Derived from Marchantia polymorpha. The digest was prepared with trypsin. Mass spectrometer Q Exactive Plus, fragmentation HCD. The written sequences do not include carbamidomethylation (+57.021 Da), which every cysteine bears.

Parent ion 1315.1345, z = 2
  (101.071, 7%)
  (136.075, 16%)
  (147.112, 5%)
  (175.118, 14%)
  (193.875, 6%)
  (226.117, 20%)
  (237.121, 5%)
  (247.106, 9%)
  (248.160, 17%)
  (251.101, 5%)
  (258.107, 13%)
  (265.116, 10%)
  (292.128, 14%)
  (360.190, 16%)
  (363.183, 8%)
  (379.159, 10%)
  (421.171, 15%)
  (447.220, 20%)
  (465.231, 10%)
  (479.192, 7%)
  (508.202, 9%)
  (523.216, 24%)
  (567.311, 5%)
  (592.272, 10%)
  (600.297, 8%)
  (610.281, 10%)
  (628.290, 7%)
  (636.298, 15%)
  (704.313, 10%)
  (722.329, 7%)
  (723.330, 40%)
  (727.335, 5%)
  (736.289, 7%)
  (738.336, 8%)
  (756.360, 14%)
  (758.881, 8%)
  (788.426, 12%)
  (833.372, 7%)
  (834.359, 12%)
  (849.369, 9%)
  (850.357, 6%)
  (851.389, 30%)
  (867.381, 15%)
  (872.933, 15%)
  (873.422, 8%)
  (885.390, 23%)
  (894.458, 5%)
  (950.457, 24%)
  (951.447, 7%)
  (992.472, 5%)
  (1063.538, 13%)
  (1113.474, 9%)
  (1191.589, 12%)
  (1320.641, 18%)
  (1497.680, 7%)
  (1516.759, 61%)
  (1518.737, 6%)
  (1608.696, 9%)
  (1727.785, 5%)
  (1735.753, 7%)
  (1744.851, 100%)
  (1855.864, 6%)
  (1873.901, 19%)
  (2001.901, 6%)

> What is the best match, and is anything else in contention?
YTLSYQEPMPVEQLVQSLCDTK (99%)

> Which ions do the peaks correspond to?
147.112 is y1 | 248.160 is y2 | 363.183 is y3 | 523.216 is y4 | 636.298 is y5 | 723.330 is y6 | 851.389 is y7 | 950.457 is y8 | 1063.538 is y9 | 1191.589 is y10 | 1320.641 is y11 | 1516.759 is y13 | 758.881 is y13++ | 1744.851 is y15 | 872.933 is y15++ | 1873.901 is y16 | 265.116 is b2 | 465.231 is b4 | 628.290 is b5 | 885.390 is b7 | 833.372 is y7-H2O | 834.359 is y7-NH3 | 992.472 is y17-H2O++ | 247.106 is b2-H2O | 360.190 is b3-H2O | 447.220 is b4-H2O | 610.281 is b5-H2O | 738.336 is b6-H2O | 867.381 is b7-H2O | 237.121 is a2 | 600.297 is a5 | 251.101 is int(SY) | 258.107 is int(QE) | 292.128 is int(YQ) | 379.159 is int(SYQ) | 421.171 is int(YQE) | 508.202 is int(SYQE) | 567.311 is int(PVEQL) | 101.071 is Imm-Q | 136.075 is Imm-Y

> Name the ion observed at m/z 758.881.
At m/z 758.881: y13++, corresponding to the last 13 residues (PVEQLVQSLCDTK), charge 2+.